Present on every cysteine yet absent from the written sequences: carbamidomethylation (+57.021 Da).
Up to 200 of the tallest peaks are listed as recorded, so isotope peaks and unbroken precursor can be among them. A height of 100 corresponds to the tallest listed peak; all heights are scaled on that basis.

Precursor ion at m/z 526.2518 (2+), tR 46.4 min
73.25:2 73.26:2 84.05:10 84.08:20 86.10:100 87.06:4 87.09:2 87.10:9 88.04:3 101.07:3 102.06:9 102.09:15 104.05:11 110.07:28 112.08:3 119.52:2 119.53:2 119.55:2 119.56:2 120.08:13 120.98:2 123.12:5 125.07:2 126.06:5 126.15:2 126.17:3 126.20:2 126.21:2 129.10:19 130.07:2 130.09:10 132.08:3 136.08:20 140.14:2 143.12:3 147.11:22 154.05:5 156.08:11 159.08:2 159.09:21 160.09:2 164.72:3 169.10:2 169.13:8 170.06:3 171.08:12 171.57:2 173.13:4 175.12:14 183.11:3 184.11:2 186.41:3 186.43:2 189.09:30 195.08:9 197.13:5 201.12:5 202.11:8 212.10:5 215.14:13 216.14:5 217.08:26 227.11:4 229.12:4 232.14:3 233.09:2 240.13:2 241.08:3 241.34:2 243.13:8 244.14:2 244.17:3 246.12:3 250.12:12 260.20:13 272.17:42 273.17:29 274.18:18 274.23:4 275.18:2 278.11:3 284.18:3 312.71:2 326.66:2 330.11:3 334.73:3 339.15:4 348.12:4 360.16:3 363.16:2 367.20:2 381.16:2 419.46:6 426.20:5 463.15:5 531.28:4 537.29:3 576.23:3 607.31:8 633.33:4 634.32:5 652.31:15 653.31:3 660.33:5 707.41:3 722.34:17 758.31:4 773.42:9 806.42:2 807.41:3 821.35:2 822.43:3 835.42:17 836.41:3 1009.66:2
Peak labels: 84.05 (imm(E-H2O)); 84.08 (imm(K-NH3)); 86.10 (imm(L/I)); 87.10 (imm(L/I) iso1); 88.04 (imm(D)); 102.06 (imm(E)); 104.05 (imm(M)); 129.10 (y1-H2O); 130.09 (y1-NH3); 147.11 (y1); 189.09 (a2); 217.08 (b2); 260.20 (y2); 330.11 (int DMT-H2O); 348.12 (int DMT); 360.16 (int IDM); 463.15 (int DMTD); 576.23 (b5); 607.31 (y5); 722.34 (y6); 835.42 (y7); 836.41 (y7 iso1)
Peptide: SEIDMTDIK
Chance of being right: 99%
Modified residues: none; Chemical formula: C43H74N10O18S; Precursor error: -1.2 ppm; Backbone bonds with an ion: 6 of 8; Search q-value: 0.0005; Protein: Annexin B11 (AnxB11, Q9VXG4); Species: Drosophila melanogaster; Residues the ladder does not order: S1-E2, T6-D7

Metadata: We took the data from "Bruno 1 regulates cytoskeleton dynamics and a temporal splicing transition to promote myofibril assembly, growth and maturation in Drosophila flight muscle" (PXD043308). Organism: Drosophila melanogaster. Protease for the digest: trypsin. The measurements used Q Exactive HF as the mass spectrometer and HCD for fragmentation.